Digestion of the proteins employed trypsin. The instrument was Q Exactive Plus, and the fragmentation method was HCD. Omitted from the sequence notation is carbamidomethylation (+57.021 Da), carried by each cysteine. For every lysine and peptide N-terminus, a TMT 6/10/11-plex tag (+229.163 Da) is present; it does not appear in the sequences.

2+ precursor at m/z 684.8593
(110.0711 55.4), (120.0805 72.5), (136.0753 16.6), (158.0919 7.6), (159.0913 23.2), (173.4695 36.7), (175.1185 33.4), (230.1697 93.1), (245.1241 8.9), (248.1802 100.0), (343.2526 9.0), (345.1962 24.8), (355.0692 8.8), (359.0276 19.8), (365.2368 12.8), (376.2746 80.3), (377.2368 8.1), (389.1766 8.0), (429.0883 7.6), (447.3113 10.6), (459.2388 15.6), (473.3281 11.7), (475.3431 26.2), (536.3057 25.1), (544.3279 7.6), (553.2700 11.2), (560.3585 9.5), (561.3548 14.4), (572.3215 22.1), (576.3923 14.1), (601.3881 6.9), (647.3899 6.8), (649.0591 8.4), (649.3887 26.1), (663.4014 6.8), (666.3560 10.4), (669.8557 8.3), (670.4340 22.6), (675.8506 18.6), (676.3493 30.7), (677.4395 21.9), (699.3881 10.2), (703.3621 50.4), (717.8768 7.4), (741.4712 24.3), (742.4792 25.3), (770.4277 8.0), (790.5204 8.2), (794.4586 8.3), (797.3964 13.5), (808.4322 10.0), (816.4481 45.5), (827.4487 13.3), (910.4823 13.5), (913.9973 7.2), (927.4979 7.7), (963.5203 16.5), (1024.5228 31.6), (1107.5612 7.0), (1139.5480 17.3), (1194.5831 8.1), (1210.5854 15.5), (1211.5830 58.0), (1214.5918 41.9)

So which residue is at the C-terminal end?
Arginine, i.e. R.

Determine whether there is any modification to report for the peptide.
No, none to report.

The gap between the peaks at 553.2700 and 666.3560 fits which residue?
The spacing of 113.0860 matches leucine or isoleucine (L/I), whose residue mass is 113.0841.

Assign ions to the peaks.
120.0805 → Imm-F
158.0919 → y1-NH3
175.1185 → y1
230.1697 → cleaved tag
245.1241 → y2-NH3
345.1962 → b1
389.1766 → y4-NH3
459.2388 → b2
544.3279 → a3
553.2700 → y5
572.3215 → b3
666.3560 → y6
675.8506 → parent-H2O^2
676.3493 → parent-NH3^2
703.3621 → b4
797.3964 → y7
816.4481 → b5
910.4823 → y8
963.5203 → b6
1024.5228 → y9
1107.5612 → b8

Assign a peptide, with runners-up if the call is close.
{"DNLMIFSGSR": "confident, 99%"}